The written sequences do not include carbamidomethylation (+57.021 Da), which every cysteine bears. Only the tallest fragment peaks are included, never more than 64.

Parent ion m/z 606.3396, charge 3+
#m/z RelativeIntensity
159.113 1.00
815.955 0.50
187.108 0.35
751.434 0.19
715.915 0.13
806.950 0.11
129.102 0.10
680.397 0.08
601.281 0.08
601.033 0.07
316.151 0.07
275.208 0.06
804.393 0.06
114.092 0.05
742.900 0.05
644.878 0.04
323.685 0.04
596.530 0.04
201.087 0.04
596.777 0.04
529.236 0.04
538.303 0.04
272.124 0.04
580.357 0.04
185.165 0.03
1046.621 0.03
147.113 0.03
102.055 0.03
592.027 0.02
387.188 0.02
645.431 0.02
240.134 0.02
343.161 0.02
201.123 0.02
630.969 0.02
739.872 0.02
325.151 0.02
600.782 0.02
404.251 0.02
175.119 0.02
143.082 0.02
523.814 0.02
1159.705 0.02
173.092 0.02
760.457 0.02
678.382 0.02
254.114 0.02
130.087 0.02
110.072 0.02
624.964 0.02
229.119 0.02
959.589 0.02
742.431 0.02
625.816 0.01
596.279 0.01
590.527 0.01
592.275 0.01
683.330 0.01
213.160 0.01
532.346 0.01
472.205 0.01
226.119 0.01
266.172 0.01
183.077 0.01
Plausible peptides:
1) SVEAAAELSAKDLKEKK	99%
Modified residues: none; Formula: C78H137N21O28; Intensity explained: 78%; Bond coverage: 14 of 16; Taxon: Homo sapiens; Order not shown by the fragments: S1-V2, A10-K11
Peak annotations: 102.055 [E immonium], 129.102 [y(1)-H2O+], 130.087 [y(1)-NH3+], 143.082 [internal AA], 147.113 [y(1)+], 159.113 [a(2)+], 173.092 [internal EA-CO], 183.077 [internal EA-H2O], 187.108 [b(2)+], 201.087 [internal EA], 201.123 [internal LS], 229.119 [internal VE], 254.114 [internal EAA-H2O], 272.124 [internal EAA], 275.208 [y(2)+], 316.151 [b(3)+], 343.161 [internal EAAA], 387.188 [b(4)+], 404.251 [y(3)+], 523.814 [y(9)++], 532.346 [y(4)+], 580.357 [y(10)++], 644.878 [y(11)++], 645.431 [y(5)+], 680.397 [y(12)++], 715.915 [y(13)++], 751.434 [y(14)++], 760.457 [y(6)+], 806.950 [y(15)-H2O++], 815.955 [y(15)++], 959.589 [y(8)+], 1046.621 [y(9)+], 1159.705 [y(10)+]

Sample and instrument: The sample was sourced from Homo sapiens. Proteins were digested with trypsin. The experiment used HCD for fragmentation.